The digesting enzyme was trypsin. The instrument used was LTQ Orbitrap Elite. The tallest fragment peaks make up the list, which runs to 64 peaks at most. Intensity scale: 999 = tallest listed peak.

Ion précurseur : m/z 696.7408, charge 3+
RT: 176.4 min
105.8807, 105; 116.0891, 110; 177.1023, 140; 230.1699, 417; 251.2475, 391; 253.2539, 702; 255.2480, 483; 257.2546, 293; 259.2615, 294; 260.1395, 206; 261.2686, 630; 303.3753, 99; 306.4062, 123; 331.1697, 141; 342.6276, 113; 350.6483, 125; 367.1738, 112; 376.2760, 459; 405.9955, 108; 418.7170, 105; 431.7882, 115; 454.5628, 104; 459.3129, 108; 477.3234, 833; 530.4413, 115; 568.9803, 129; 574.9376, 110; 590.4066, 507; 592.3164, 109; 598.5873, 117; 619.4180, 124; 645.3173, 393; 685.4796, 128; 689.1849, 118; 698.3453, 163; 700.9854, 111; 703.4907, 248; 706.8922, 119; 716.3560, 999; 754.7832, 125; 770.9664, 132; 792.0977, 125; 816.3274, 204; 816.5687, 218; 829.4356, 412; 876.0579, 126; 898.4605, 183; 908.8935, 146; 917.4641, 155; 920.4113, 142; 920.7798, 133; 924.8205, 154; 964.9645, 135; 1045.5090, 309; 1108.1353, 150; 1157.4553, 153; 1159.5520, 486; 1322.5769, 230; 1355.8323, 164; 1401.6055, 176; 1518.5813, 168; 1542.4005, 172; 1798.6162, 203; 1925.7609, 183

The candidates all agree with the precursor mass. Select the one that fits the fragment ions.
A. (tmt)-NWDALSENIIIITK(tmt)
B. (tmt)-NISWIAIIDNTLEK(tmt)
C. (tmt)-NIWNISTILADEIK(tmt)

The answer is (tmt)-NWDALSENIIIITK(tmt), option A.

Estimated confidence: near certain
Marked peaks: 376.28 = y_1+, 477.32 = y_2+, 590.41 = y_3+, 703.49 = y_4+, 816.57 = y_5+, 645.32 = b_3+, 716.36 = b_4+, 829.44 = b_5+, 1045.51 = b_7+, 1159.55 = b_8+, 459.31 = y_2-H2O+, 685.48 = y_4-H2O+, 1355.83 = y_10-NH3+, 770.97 = y_12-H2O++, 698.35 = b_4-H2O+, 898.46 = b_6-H2O+, 230.17 = tag ion